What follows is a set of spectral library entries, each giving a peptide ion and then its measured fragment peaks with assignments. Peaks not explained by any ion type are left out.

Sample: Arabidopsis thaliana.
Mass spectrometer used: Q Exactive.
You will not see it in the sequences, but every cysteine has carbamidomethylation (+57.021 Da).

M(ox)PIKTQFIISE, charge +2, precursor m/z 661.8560
235.0911, 100 "y2"
120.0803, 34 "immonium F"
862.4420, 31 "b7"
148.0597, 30 "y1"
488.2669, 28 "b8(2+)"
975.5257, 25 "b8"
431.7256, 23 "b7(2+)"
201.1222, 22 "internal IS"
911.5367, 20 "b8-64"
233.1634, 16 "internal FI-28"
217.0807, 14 "y2-18"
348.1753, 12 "y3"
423.2131, 11 "b7-17(2+)"
358.1766, 11 "b3"
912.5274, 9 "b8-64 iso1"
1024.6072, 8 "b9-64"
245.0954, 7 "b2"
261.1579, 7 "internal FI"
798.4507, 6 "b7-64"
217.0996, 6 "a2"
173.1283, 6 "internal IS-28"
715.3755, 6 "b6"
181.0964, 5 "b2-64"
Match confidence: 99%

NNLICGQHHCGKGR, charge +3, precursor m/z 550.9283
229.0925, 100 "b2"
598.7602, 97 "y10(2+)"
655.3022, 73 "y11(2+)"
342.1761, 61 "b3"
714.3447, 53 "y6"
212.0660, 44 "b2-17"
577.2878, 43 "y5"
711.8436, 36 "y12(2+)"
518.7450, 29 "y9(2+)"
851.4034, 26 "y7"
590.2476, 25 "y10-17(2+)"
175.1184, 24 "y1"
325.1489, 23 "b3-17"
417.2554, 20 "y4"
232.1397, 17 "y2"
426.2038, 16 "y7(2+)"
483.1762, 9 "internal CGQH"
1036.4802, 9 "y9"
201.0980, 9 "a2"
133.0425, 7 "immonium C(cam)"
346.1155, 7 "internal CGQ"
357.6768, 7 "y6(2+)"
646.7871, 7 "y11-17(2+)"
274.1220, 7 "internal IC"
314.1824, 5 "a3"
Match confidence: 99%

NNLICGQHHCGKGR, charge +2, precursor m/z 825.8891
342.1763, 100 "b3"
817.3754, 93 "prec-17(2+)"
229.0924, 83 "b2"
1196.5088, 81 "y10"
1036.4839, 46 "y9"
577.2852, 45 "y5"
1309.5883, 44 "y11"
851.4070, 32 "y7"
714.3498, 29 "y6"
232.1397, 26 "y2"
1074.4806, 25 "b9"
816.8970, 24 "prec-18(2+)"
598.7599, 23 "y10(2+)"
711.8469, 23 "y12(2+)"
175.1190, 21 "y1"
455.2570, 17 "b4"
Match confidence: 99%